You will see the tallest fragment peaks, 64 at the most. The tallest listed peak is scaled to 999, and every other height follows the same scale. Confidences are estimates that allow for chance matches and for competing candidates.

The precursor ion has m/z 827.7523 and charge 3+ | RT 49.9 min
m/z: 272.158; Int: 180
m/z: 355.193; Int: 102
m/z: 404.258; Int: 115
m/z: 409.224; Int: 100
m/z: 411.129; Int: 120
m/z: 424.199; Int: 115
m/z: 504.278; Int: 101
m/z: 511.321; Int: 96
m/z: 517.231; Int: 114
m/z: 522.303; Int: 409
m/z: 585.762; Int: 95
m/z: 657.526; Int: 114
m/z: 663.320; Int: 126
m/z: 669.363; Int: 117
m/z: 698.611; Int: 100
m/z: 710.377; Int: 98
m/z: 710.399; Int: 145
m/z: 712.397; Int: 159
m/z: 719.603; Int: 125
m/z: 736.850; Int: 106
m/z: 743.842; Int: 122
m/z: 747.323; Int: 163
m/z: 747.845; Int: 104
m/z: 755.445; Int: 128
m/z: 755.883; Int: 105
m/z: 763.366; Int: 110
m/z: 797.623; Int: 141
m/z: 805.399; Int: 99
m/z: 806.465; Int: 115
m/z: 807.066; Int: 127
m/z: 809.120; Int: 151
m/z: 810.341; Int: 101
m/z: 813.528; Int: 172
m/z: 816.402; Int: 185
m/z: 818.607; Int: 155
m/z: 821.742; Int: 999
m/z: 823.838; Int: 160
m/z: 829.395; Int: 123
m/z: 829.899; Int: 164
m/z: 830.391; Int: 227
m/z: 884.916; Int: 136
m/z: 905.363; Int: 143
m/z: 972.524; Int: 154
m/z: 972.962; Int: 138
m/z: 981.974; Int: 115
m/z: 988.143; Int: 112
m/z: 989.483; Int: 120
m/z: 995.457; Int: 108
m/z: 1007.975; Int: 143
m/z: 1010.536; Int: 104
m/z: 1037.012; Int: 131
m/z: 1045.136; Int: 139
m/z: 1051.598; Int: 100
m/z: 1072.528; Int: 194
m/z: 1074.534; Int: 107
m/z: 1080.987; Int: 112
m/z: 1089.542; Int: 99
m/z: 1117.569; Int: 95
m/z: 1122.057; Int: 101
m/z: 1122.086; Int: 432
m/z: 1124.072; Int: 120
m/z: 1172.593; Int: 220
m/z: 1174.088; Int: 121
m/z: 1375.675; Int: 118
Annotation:
- 404.258: y4
- 736.850: y13^2+
- 829.899: y15^2+ +GE
- 1037.012: y19^2+
- 1072.528: y20^2+ +A
- 1122.057: y21^2+ +V
- 1172.593: y22^2+ +T
- 409.224: b4
- 522.303: b5 +L
- 710.377: b7 +ST
- 755.883: b14^2+
- 829.395: b15^2+ +F
- 1117.569: b21^2+
- 821.742: precursor-H2O^3+
- 272.158: internal TVA
Shortlist: {"HTVALSTIGESNYHFGVTYVGTK": "firm"}
Mass error: +0.6 ppm; Backbone bonds with an ion: 12 of 22; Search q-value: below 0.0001; Protein: Mitochondrial import receptor subunit TOM40 homolog (TOMM40, O96008); Residues: 117-139; Peptide ends: one end was not made by the enzyme; Order not shown by the fragments: S6-T7, G9-E10, S11-H14, G16-Y19, V20-G21, T22-K23

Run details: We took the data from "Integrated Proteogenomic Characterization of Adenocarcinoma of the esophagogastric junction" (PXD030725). Organism of origin: Homo sapiens. Conditions of this sample: material: esophagogastric junction tissue. The protease used was trypsin. Instrument used: autoflex.